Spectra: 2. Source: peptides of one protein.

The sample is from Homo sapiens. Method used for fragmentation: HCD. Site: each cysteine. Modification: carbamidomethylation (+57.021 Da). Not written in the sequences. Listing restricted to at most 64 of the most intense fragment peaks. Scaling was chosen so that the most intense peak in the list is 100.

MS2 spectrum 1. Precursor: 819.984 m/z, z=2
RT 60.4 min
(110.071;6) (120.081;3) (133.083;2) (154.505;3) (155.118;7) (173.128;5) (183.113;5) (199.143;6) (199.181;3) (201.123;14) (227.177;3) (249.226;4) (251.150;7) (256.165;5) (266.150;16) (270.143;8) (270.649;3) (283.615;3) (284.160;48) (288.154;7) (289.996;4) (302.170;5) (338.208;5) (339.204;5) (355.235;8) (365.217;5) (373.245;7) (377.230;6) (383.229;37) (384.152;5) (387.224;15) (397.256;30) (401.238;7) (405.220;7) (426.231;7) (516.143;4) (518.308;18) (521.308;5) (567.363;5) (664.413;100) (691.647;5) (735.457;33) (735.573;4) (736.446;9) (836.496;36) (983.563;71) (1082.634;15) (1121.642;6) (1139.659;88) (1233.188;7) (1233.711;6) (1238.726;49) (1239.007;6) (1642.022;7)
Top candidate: LSTVVGVFTAPGLHLK
Match probability: 0.99
Next best: none
Annotation: 110.07 (imm. H) | 120.08 (imm. F) | 173.13 (a2+) | 183.11 (b2-H2O+) | 199.14 (int(VV)) | 201.12 (b2+) | 251.15 (int(LH)) | 256.17 (int(VVG)) | 270.14 (int(TAP)) | 284.16 (b3-H2O+) | 288.15 (int(STV)) | 302.17 (b3+) | 339.20 (int(APGL)) | 355.24 (int(VVGV)) | 373.25 (a4+) | 383.23 (b4-H2O+) | 387.22 (int(STVV)) | 397.26 (y3+) | 401.24 (b4+) | 518.31 (int(PGLHL)) | 567.36 (y5+) | 664.41 (y6+) | 735.46 (y7+) | 836.50 (y8+) | 983.56 (y9+) | 1082.63 (y10+) | 1121.64 (y11-H2O+) | 1139.66 (y11+) | 1238.73 (y12+)

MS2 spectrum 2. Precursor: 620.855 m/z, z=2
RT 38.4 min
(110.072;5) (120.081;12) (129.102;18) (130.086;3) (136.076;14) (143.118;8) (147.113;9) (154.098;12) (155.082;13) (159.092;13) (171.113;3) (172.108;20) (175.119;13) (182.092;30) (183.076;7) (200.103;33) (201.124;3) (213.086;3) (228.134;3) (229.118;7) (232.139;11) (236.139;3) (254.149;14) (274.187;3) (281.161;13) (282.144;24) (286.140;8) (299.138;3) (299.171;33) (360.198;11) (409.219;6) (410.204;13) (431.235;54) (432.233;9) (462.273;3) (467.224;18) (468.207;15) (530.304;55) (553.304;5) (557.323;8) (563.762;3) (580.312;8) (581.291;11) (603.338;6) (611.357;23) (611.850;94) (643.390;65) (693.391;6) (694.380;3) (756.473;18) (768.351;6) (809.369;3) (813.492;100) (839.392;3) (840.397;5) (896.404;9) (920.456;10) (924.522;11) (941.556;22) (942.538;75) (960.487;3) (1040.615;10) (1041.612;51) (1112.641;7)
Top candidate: QAVQ[Deamidated]GLLVAQGR
Match probability: 0.99
Next best: none
Annotation: 143.12 (int(AV-CO)) | 171.11 (int(AV)) | 172.11 (a2+) | 175.12 (y1+) | 182.09 (b2-H2O+) | 183.08 (b2-NH3+) | 200.10 (b2+) | 201.12 (int(VQ[Deamidated]-CO)) | 229.12 (int(VQ[Deamidated])) | 232.14 (y2+) | 281.16 (b3-H2O+) | 282.14 (b3-NH3+) | 286.14 (int(VQ[Deamidated]G)) | 299.17 (b3+) | 360.20 (y3+) | 410.20 (b4-H2O+) | 431.24 (y4+) | 467.22 (b5-H2O+) | 468.21 (b5-NH3+) | 530.30 (y5+) | 580.31 (b6-H2O+) | 581.29 (b6-NH3+) | 611.85 (parent-H2O++) | 643.39 (y6+) | 693.39 (b7-H2O+) | 694.38 (b7-NH3+) | 756.47 (y7+) | 813.49 (y8+) | 942.54 (y9+) | 1041.61 (y10+) | 1112.64 (y11+)

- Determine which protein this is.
  Angiotensinogen (AGT, P01019).

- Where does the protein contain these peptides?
  QAVQGLLVAQGR (176-187), LSTVVGVFTAPGLHLK (196-211).

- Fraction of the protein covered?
  Coverage: 28 of 476 residues, 6%.